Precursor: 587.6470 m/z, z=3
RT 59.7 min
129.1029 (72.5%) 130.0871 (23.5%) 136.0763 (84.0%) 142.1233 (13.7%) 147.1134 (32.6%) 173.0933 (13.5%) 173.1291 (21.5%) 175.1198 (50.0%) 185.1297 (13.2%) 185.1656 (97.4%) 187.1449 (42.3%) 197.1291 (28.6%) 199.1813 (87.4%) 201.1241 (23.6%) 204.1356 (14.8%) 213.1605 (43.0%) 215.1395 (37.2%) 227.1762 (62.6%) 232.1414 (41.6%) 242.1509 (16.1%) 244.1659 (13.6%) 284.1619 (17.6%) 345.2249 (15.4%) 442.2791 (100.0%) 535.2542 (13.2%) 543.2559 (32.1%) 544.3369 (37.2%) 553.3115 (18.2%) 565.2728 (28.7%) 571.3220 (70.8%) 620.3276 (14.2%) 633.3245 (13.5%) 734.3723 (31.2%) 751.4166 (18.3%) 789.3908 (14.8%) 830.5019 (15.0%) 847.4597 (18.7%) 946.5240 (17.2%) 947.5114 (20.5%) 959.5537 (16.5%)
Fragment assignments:
- 175.1198: y1
- 185.1656: a2
- 213.1605: b2
- 232.1414: y2
- 345.2249: y3
- 442.2791: y4
- 553.3115: y5-18
- 571.3220: y5
- 789.3908: y6
Rank 1: VISTIQTGATW(diox)EPLGR (tentative, 40%)
Measured neutral mass: 1759.919 Da

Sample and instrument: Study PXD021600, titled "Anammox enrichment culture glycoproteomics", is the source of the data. The study's record names Candidatus Kuenenia stuttgartensis and Candidatus Brocadia sapporoensis. Sample details: material: enrichment culture biomass. The protein sample was treated with trypsin for digestion. Peptides were fragmented with HCD and the spectra were recorded on Q Exactive.